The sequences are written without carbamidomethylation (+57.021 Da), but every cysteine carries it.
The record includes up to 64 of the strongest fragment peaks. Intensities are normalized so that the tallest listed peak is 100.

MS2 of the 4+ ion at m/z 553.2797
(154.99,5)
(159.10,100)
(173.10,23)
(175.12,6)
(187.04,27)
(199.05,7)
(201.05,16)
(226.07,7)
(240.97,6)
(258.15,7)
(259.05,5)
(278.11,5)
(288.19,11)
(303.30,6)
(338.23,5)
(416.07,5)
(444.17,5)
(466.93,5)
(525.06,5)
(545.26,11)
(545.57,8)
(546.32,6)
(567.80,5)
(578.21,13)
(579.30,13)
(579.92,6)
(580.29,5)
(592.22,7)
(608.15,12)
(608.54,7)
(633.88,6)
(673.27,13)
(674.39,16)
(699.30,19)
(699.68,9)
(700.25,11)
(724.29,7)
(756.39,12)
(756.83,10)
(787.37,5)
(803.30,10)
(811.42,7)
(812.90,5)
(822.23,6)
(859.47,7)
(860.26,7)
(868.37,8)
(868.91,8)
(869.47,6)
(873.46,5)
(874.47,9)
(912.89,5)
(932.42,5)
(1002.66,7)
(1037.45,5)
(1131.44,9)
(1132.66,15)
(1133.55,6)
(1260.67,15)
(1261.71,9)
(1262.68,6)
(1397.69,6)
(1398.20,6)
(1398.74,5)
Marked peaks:
ion	m/z
a2	159.10
b2	187.04
b7	699.30
y5	674.39
y9	1132.66
y12^2+	756.39
y2	288.19
y11^2+	699.68
y7	874.47
y14^2+	868.91
b3	258.15
y13-H2O^2+	811.42
y1	175.12
y9 M+1	1133.55
b9-NH3	932.42
y6	787.37
Suggested sequence: SVAESPQLHEEESLKEQ[Deamidated]LR (tentative) or SVAESPQ[Deamidated]LHEEESLKEQLR (doubtful)
The site of the modification is ambiguous.
Measured neutral mass: 2209.090 Da

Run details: The protein sample was treated with trypsin for digestion. The technique used to fragment the peptides was HCD. Fragment masses are of low resolution, good to about 0.5 m/z.